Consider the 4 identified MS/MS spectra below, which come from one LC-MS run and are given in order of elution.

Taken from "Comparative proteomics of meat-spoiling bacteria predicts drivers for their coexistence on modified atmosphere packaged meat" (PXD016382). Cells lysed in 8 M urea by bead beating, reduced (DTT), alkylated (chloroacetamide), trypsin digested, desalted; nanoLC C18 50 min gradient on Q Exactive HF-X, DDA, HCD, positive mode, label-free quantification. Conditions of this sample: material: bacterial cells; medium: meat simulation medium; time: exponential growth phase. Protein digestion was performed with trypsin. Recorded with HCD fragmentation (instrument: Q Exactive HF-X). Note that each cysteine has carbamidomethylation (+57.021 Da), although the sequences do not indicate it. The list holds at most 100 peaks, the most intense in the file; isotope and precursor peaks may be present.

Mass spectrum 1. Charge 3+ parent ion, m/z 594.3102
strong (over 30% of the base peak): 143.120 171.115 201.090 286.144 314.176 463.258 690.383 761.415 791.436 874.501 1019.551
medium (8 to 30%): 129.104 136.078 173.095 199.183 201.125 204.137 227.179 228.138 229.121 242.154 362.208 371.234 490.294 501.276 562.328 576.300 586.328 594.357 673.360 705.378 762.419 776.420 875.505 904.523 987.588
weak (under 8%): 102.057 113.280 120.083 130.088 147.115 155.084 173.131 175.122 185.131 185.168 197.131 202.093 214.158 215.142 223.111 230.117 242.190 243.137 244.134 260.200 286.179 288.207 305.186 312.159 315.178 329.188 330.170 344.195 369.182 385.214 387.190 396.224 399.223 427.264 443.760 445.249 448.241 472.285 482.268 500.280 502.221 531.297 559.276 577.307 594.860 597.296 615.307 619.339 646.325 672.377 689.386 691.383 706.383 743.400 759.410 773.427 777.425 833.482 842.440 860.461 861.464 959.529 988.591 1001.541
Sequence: LLDKQEDYSLQCLR (prob. 0.90)
Explained intensity: 10%
Backbone bonds with an ion: 8 of 13
Marked peaks:
102.057	immonium E
136.078	immonium Y
175.122	y1
199.183	a2
227.179	b2
288.207	y2
448.241	y3
559.276	y4-NH3
576.300	y4
577.307	y4+i
689.386	y5
776.420	y6
777.425	y6+i
842.440	b7
Apparently also in the isolation window: AEILAAETEIK (2+, m/z 594.34): y1 147.115, b2 201.090, y2 260.200, b3 314.176, b4 427.264, y4 490.294, y5 619.339, y7 761.415, y8 874.501, y9 987.588

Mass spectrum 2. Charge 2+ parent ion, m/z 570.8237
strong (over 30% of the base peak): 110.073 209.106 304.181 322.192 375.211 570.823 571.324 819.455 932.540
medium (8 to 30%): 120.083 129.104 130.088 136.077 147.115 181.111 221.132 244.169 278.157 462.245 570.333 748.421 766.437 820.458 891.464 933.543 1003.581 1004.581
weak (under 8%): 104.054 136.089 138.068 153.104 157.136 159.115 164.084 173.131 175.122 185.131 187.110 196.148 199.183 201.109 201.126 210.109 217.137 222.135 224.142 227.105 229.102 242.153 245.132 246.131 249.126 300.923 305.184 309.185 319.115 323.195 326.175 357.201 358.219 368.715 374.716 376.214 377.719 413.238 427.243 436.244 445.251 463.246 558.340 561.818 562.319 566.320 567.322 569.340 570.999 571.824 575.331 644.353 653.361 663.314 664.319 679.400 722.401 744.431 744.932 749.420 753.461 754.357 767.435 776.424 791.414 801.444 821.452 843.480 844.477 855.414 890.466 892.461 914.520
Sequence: HALPFLSPMK (prob. 0.99)
Explained intensity: 78%
Backbone bonds with an ion: 9 of 9
Marked peaks:
104.054	immonium M
110.073	immonium H
120.083	immonium F
129.104	y1-H2O
130.088	y1-NH3
147.115	y1
157.136	int(AL-CO)
173.131	int(LS-CO)
181.111	a2
185.131	int(AL)
201.109	int(PM-CO)
201.126	int(LS)
209.106	b2
210.109	b2+i
217.137	int(PF-CO)
229.102	int(PM)
245.132	int(PF)
278.157	y2
304.181	b3-H2O
305.184	b3-H2O+i
322.192	b3
323.195	b3+i
357.201	y3-H2O
358.219	int(LPF)
374.716	b7-H2O^2
375.211	y3
376.214	y3+i
445.251	int(PFLS)
462.245	y4
463.246	y4+i
561.818	p-H2O^2
562.319	p-H2O^2+i
566.320	b5
567.322	b5+i
570.823	p^2
571.324	p^2+i
571.824	p^2+2i
575.331	y5
679.400	b6
722.401	y6
748.421	b7-H2O
749.420	b7-H2O+i
766.437	b7
767.435	b7+i
801.444	y7-H2O
819.455	y7
820.458	y7+i
932.540	y8
933.543	y8+i
1003.581	y9
1004.581	y9+i

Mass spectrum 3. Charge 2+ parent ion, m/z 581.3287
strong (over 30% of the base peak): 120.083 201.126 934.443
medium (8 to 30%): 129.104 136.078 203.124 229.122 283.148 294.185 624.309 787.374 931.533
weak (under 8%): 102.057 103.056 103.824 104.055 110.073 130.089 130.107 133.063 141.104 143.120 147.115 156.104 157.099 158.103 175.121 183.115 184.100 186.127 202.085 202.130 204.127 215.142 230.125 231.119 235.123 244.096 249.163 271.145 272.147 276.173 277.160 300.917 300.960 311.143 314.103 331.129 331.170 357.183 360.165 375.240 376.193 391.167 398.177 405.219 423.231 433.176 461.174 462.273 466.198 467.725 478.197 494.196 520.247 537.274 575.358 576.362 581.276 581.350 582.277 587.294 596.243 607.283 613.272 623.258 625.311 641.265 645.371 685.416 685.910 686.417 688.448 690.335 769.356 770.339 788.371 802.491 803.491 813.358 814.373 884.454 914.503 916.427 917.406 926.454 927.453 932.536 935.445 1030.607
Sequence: MVENLLSVTR (prob. 0.90)
Explained intensity: 13%
Backbone bonds with an ion: 9 of 9
Marked peaks:
102.057	immonium E
104.055	immonium M
175.121	y1
203.124	a2
204.127	a2+i
231.119	b2
276.173	y2
360.165	b3
375.240	y3
462.273	y4
575.358	y5
576.362	y5+i
587.294	b5
688.448	y6
802.491	y7
803.491	y7+i
914.503	y8-NH3
931.533	y8
932.536	y8+i
1030.607	y9
Apparently also in the isolation window: DIFYSNEFK (2+, m/z 581.78): y1 147.115, b2 229.122, y2 294.185, b3 376.193, y3 423.231, y4 537.274, y5 624.309, y6 787.374, y7 934.443

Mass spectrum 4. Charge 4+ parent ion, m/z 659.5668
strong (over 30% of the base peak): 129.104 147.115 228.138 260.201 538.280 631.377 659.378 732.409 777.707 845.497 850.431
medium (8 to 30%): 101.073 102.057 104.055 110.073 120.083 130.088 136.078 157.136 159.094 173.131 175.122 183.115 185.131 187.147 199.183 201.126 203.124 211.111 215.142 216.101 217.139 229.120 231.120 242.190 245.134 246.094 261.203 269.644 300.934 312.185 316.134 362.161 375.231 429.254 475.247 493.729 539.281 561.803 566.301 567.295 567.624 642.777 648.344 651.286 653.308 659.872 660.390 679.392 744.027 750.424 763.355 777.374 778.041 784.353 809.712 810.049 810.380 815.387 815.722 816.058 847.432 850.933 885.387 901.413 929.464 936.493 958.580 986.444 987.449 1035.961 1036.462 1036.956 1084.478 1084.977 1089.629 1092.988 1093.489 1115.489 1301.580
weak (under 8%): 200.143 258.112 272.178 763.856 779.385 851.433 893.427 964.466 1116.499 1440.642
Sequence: YKGLGEMNAEQLWETTMDPEHR (prob. 0.90)
Explained intensity: 25%
Backbone bonds with an ion: 13 of 21
Marked peaks:
101.073	immonium Q
102.057	immonium E
104.055	immonium M
110.073	immonium H
136.078	immonium Y
159.094	immonium W
175.122	y1
228.138	int(GLG)
269.644	y4^2
312.185	y2
493.729	y8^2
538.280	y4
539.281	y4+i
642.777	y10-NH3^2
648.344	b6
651.286	y10^2
653.308	y5
763.355	y12-NH3^2
763.856	y12-NH3^2+i
779.385	b7
784.353	y6
885.387	y7
893.427	b8
964.466	b9
986.444	y8
987.449	y8+i
1115.489	y9
1116.499	y9+i
1301.580	y10
Apparently also in the isolation window: MVMLLTNAASIR (2+, m/z 660.37): b2 231.120, b3 362.161, b4 475.247, y7 732.409, y8 845.497, y9 958.580, y10 1089.629